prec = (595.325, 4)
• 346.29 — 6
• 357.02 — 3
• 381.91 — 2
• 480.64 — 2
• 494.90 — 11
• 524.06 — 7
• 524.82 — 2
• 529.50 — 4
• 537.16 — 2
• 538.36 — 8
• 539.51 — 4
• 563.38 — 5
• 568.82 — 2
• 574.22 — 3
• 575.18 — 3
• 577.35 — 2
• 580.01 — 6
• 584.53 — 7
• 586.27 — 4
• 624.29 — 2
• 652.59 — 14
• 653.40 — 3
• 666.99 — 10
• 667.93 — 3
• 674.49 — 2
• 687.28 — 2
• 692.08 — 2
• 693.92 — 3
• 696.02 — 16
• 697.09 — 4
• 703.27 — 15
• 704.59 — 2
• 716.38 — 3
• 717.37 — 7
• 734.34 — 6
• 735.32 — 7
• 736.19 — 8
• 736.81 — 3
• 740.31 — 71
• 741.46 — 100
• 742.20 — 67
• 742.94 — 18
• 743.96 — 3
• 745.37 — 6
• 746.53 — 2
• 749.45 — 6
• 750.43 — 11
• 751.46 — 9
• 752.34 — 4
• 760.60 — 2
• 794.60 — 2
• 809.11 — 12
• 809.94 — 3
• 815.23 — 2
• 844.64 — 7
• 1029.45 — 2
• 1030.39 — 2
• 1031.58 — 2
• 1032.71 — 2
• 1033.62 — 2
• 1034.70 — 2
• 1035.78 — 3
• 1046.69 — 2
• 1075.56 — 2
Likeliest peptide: [+304.2071]-RTEAPESPC[+57.0215]PTGSK[+304.2071]PR (99%)
Elemental formula: C88[13C]14H170N26[15N]4O32S
Intensity explained: 20%
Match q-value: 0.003
Observed mass: 2377.271 Da
Fragment assignments:
- 494.90: b6^2
- 538.36: b7^2
- 652.59: y9^2
- 666.99: b9^2
- 696.02: y10^2
- 703.27: b14^3
- 745.37: b4-NH3
- 746.53: b4-NH3 13C
- 794.60: b12^2
- 809.11: y12^2
- 844.64: y13^2
- 1046.69: y7
- 1075.56: b7

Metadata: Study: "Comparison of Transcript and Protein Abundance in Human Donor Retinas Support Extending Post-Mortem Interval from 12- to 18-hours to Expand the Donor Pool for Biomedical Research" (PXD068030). Sample organism: Homo sapiens. Experimental condition: material: retina (macular punch inferior to fovea); mixed in multiplex: post-mortem interval 12 h and 18 h, 7 donors; fraction: high pH fraction 22% acetonitrile. Protein digestion was performed with trypsin. Run on Orbitrap Eclipse, fragmented with CID. Expect fragment mass errors of up to 0.5 m/z.